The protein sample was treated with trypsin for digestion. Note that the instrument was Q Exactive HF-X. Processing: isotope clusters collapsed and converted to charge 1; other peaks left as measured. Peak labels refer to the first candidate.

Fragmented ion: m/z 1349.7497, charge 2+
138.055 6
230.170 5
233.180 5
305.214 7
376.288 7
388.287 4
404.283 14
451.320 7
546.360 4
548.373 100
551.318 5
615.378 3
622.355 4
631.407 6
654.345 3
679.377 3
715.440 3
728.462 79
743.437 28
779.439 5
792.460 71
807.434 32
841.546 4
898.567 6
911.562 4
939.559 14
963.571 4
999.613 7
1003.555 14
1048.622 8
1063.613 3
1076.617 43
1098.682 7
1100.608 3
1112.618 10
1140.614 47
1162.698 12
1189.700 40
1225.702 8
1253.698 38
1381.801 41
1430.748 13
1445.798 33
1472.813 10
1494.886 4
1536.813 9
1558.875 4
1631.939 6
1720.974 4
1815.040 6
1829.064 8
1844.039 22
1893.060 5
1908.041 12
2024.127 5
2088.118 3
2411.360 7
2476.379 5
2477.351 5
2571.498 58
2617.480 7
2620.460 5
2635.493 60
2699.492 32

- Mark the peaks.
  * 305.214 = whole tag
* 376.288 = a1
* 404.283 = b1
* 451.320 = y1
* 548.373 = y2
* 551.318 = b2
* 615.378 = b4-CH4SO
* 622.355 = b3
* 631.407 = y3-CH4SO
* 679.377 = b4
* 728.462 = y4-CH4SO
* 743.437 = b5-CH4SO
* 779.439 = a5
* 792.460 = y4
* 807.434 = b5
* 841.546 = y5-CH4SO
* 898.567 = y6-CH4SO
* 939.559 = b7-CH4SO
* 999.613 = y7-CH4SO
* 1003.555 = b7
* 1063.613 = y7
* 1076.617 = b8-CH4SO
* 1098.682 = y8-CH4SO
* 1112.618 = a8
* 1140.614 = b8
* 1189.700 = b9-CH4SO
* 1225.702 = a9
* 1253.698 = b9
* 1381.801 = y11-CH4SO
* 1445.798 = y11
* 1472.813 = b12-CH4SO
* 1494.886 = y12-CH4SO
* 1536.813 = b12
* 1558.875 = y12
* 1631.939 = y13-CH4SO

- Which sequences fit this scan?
    (+304.21)-VM(+15.99)AGQPVHIPADVTGLPM(+15.99)PK(+304.21), high